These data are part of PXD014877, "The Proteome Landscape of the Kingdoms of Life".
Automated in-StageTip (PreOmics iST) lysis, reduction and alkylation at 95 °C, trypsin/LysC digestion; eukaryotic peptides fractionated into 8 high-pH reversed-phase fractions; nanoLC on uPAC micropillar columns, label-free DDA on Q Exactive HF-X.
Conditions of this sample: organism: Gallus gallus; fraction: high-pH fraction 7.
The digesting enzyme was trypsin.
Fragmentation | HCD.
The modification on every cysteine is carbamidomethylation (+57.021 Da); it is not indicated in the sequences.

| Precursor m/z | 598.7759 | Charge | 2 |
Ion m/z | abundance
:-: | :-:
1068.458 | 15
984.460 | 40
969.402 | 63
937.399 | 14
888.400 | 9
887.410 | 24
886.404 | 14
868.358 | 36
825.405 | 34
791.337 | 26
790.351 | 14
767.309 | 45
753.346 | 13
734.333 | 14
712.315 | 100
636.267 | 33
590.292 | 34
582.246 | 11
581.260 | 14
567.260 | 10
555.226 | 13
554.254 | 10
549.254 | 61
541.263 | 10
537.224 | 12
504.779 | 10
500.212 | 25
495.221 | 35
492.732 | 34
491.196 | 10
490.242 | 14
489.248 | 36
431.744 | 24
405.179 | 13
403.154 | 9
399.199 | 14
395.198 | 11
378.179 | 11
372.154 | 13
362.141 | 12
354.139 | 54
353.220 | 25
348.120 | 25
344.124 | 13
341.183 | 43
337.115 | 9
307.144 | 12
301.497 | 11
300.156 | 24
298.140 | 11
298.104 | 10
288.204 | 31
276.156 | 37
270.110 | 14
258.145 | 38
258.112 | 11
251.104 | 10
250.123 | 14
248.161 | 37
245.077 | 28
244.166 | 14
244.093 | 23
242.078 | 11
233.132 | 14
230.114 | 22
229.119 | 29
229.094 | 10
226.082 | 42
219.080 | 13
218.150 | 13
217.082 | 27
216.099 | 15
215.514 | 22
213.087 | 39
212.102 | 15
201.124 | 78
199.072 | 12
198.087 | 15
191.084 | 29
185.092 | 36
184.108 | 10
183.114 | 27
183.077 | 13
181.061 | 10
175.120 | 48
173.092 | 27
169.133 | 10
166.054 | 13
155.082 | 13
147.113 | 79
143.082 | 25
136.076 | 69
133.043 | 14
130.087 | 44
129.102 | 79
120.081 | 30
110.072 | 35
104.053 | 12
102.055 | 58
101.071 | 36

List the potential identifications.
- ENQIYSADEK (0.90)
- ENQLYSADEK (0.05)
I/L variants: identical fragment masses.

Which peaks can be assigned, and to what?
101.071  immonium Q
102.055  a1
129.102  y1-H2O
130.087  y1-NH3
136.076  immonium Y
147.113  y1
216.099  a2
226.082  b2-H2O
244.093  b2
258.145  y2-H2O
276.156  y2
354.139  b3-H2O
372.154  b3
549.254  y5
712.315  y6
825.405  y7

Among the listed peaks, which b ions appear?
b2 and b3.

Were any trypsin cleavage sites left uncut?
None present.

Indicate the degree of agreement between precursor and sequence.
Error in ppm: +1.3 (calculated m/z 598.7751).